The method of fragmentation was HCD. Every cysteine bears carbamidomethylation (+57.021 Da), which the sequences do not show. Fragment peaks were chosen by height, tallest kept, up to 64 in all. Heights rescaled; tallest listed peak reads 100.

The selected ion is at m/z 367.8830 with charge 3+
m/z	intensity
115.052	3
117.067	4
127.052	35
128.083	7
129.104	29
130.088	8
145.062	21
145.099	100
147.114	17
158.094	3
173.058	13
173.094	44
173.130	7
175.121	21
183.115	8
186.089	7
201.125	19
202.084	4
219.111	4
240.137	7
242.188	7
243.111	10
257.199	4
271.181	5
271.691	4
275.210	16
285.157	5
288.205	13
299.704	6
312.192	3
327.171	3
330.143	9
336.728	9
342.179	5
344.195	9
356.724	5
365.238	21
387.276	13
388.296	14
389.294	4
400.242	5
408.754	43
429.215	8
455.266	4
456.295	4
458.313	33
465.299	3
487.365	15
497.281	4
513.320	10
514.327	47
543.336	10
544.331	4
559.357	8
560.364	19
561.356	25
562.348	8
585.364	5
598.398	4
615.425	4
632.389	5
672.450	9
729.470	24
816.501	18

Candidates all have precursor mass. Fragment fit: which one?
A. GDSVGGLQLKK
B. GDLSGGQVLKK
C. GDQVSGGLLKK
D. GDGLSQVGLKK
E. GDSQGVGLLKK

It's B: GDLSGGQVLKK. How many b and y ions match? 5 for A, 13 for B, 6 for C, 7 for D and 5 for E.

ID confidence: 99%
Fragment assignments: y1 (147.114); y2 (275.210); y3 (388.296); y4 (487.365); y5 (615.425); y6 (672.450); y6(2+) (336.728); y7 (729.470); y7(2+) (365.238); y8 (816.501); y8(2+) (408.754); y9(2+) (465.299); b2 (173.058); y1-18 (129.104); y1-17 (130.088); y2-18 (257.199); y5-17 (598.398); y5-17(2+) (299.704); y7-17(2+) (356.724); y8-17(2+) (400.242); y9-18(2+) (456.295); a2 (145.062); int. SGG (202.084); int. GGQ (243.111); int. GQV (285.157); int. SGGQ (330.143); int. GGQV (342.179)